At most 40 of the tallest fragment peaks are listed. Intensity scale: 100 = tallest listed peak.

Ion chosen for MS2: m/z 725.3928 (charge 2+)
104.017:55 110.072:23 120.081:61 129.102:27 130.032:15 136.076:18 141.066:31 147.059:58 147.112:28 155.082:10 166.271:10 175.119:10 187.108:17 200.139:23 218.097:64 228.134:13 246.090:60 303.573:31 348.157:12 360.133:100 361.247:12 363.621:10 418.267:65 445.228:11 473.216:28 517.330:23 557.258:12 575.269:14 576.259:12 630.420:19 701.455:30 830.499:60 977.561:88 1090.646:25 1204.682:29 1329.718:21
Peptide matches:
#1 C(pam)ANLFEALVGTLK: 0.99
Calculated mass: 1448.7697 Da; Precursor mass error: +0.9 ppm; Matched intensity: 73%; Bond coverage: 10 of 12
Fragment assignments: 360.133 b3 | 977.561 y9 | 418.267 y4 | 218.097 a2 | 120.081 F immonium | 830.499 y8 | 246.090 b2 | 147.059 a1 | 701.455 y7 | 1204.682 y11 | 147.112 y1 | 473.216 b4 | 129.102 y1-H2O | 1090.646 y10 | 200.139 NL-CO internal | 517.330 y5 | 630.420 y6 | 228.134 NL internal | 348.157 FEA internal | 361.247 y3

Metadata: The analysed material came from Bos taurus. Recorded for this sample: strain: German Holstein; material: kidney cortex and medulla; medium: total mixed ration, 15% crude protein. Proteins were cut into peptides with trypsin. Instrument used: Q Exactive HF.